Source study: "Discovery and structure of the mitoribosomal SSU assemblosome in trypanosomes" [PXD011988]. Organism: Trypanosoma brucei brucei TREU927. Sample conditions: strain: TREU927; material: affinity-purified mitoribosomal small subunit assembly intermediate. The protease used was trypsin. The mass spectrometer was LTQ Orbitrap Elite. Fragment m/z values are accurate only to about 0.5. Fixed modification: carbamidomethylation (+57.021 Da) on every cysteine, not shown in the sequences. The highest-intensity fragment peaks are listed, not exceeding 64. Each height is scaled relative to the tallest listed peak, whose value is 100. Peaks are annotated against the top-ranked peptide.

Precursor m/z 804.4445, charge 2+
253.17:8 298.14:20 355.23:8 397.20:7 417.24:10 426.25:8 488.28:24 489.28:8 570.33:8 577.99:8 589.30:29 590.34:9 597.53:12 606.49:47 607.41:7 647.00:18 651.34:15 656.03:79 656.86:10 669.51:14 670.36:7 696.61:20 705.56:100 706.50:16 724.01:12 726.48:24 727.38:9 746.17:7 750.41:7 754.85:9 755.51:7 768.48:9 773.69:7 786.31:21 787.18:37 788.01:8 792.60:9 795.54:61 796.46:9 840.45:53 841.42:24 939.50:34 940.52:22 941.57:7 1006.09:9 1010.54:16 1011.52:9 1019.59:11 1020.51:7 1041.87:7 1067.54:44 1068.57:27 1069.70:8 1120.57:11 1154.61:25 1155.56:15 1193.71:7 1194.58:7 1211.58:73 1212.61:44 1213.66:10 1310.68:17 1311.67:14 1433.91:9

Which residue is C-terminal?
Arginine, R.

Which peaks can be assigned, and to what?
417.24 y3 +LER; 488.28 y4 +A; 589.30 y5 +T; 726.48 y6 +H; 840.45 y7 +N; 939.50 y8 +V; 1010.54 y9 +A; 1067.54 y10 +G; 1154.61 y11 +S; 577.99 y11++; 1211.58 y12 +G; 606.49 y12++; 1310.68 y13 +V; 656.03 y13++; 705.56 y14++ +V; 754.85 y15++ +V; 298.14 b3 +VVV; 397.20 b4 +V; 669.51 b8; 768.48 b9 +V; 1019.59 b11 +NH; 1120.57 b12 +T; 1433.91 b15 +ALE; 1193.71 y12-H2O; 647.00 y13-H2O++; 651.34 b8-H2O; 750.41 b9-H2O; 426.25 a5; 570.33 a7; 795.54 precursor-H2O++; 489.28 y4 13C; 590.34 y5 13C; 670.36 b8 13C; 727.38 y6 13C; 841.42 y7 13C; 940.52 y8 13C; 1011.52 y9 13C; 1020.51 b11 13C; 1068.57 y10 13C; 1155.56 y11 13C; 1212.61 y12 13C; 1311.67 y13 13C

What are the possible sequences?
VVVVGSGAVNHTALER
Reliability: 99%

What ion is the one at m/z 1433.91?
Peak m/z 1433.91 -> b15: the first 15 residues (VVVVGSGAVNHTALE), charge 1+.

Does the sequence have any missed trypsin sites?
No.

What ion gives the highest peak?
Ion: y14++. m/z: 705.56. Corresponds to the last 14 residues (VVGSGAVNHTALER), charge 2+.

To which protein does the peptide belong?
Mitochondrial processing peptidase, beta subunit, putative (Tb05.28F8.230, Q57W51), residues 218 to 233.